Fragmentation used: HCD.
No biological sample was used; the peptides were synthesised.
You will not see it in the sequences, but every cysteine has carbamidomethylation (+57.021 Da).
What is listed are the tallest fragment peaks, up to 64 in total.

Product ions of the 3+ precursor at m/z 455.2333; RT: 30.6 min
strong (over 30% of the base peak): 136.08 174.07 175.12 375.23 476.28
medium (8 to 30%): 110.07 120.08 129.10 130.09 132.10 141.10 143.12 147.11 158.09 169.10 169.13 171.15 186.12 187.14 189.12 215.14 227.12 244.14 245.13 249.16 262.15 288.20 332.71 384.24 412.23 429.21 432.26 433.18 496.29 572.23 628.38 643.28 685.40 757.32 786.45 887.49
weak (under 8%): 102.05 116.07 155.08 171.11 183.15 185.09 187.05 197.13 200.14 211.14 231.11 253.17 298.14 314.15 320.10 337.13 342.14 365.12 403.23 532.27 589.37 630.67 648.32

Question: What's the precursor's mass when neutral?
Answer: Neutral mass: 1362.678 Da; formula: (m/z − 1.00728) × 3.

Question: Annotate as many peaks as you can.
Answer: y_1 175.12, y_2 262.15, y_3 375.23, y_4 476.28, y_5 589.37, b_2 169.10, b_3 298.14, y_1-17 158.09, y_2-18 244.14, y_2-17 245.13, y_6-18 685.40, b_7-18 757.32, a_2 141.10, imm. E 102.05, imm. F 120.08

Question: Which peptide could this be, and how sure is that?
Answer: APETFDNITISR (prob. 0.99)

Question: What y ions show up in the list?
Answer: y1, y2, y3, y4 and y5.